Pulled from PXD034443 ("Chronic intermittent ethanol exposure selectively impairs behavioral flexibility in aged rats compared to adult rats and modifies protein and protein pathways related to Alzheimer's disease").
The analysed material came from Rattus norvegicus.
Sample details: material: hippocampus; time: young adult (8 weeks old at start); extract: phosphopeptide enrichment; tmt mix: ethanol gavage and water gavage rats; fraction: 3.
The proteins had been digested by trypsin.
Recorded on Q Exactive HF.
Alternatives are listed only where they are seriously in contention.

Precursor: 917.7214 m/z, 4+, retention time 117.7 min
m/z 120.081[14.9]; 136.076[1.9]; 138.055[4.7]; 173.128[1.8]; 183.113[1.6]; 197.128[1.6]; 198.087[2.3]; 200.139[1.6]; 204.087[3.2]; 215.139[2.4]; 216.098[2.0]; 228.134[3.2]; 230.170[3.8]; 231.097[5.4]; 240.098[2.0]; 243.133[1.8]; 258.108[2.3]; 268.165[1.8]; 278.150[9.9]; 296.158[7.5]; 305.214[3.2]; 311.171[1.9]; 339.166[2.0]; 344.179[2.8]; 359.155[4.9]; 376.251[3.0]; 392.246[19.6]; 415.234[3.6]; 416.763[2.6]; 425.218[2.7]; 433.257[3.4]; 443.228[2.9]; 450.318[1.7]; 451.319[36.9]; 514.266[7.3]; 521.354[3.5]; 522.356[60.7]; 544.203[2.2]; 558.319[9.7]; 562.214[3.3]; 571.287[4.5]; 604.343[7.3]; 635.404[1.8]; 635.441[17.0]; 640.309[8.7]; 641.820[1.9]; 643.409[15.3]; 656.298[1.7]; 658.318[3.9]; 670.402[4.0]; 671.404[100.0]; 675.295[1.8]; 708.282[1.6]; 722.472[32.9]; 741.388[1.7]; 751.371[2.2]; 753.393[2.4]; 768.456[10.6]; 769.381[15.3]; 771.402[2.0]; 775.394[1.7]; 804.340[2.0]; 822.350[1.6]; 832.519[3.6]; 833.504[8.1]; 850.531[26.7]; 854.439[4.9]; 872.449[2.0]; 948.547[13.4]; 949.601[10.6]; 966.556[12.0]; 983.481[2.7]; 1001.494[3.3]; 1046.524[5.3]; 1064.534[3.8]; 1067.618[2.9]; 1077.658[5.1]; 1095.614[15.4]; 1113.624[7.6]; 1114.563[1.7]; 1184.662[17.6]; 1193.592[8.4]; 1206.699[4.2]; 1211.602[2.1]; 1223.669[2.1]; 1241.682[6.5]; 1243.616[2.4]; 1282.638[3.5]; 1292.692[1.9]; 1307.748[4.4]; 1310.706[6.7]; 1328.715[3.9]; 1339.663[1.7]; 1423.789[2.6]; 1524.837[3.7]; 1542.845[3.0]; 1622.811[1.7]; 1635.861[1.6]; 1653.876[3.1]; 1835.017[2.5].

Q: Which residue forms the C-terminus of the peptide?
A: K = lysine.

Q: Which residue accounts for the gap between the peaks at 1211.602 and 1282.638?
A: A gap of 71.036 fits alanine (A), residue mass 71.037.

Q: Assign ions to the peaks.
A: 451.319 [y1 +K(tmtpro)] | 522.356 [y2 +A] | 635.441 [y3 +L] | 722.472 [y4 +S] | 850.531 [y5 +Q] | 949.601 [y6 +V] | 1077.658 [y7 +Q] | 1206.699 [y8 +E] | 1307.748 [y9 +T] | 392.246 [b1 +(tmtpro)-S] | 656.298 [b3 +PS(ph)] | 769.381 [b4 +L] | 1064.534 [b7 +PPT] | 1211.602 [b8 +F] | 1282.638 [b9 +A] | 1339.663 [b10 +G] | 832.519 [y5-18] | 833.504 [y5-17] | 416.763 [y5-18^2] | 558.319 [b3-98] | 671.404 [b4-98] | 751.371 [b4-18] | 768.456 [b5-98] | 966.556 [b7-98] | 1046.524 [b7-18] | 1113.624 [b8-98] | 1193.592 [b8-18] | 1184.662 [b9-98] | 1241.682 [b10-98] | 1328.715 [b11-98] | 1542.845 [b13-98] | 1622.811 [b13-18] | 741.388 [a4] | 197.128 [LT-18 internal] | 198.087 [QS-18 internal] | 200.139 [QV-28 internal] | 215.139 [LT internal] | 216.098 [QS internal] | 228.134 [QV internal] | 231.097 [TE internal] | 240.098 [EQ-18 internal] | 243.133 [EL internal] | 258.108 [EQ internal] | 278.150 [PPT-18 internal] | 296.158 [PPT internal] | 344.179 [LTE internal] | 359.155 [TEQ internal] | 443.228 [PPTF internal] | 514.266 [PPTFA internal] | 571.287 [PPTFAG internal] | 120.081 [imm F] | 305.214 [intact tag]

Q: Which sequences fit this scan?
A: (tmtpro)-SPS(ph)LPPTFAGSLTELEDSFTEQVQSLAK(tmtpro)
Est. probability: 0.90
Other candidates: (tmtpro)-S(ph)PSLPPTFAGSLTELEDSFTEQVQSLAK(tmtpro), probability 0.10
The doubt is over which residue is modified.

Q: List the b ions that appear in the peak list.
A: b1, b3, b4, b7, b8, b9 and b10.

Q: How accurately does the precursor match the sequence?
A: Using the theoretical m/z of 917.7214, one obtains an error of -0.1 ppm.

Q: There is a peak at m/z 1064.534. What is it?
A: m/z 1064.534, ion b7, the first 7 residues (SPSLPPT), charge 1+.

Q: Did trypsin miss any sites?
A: None.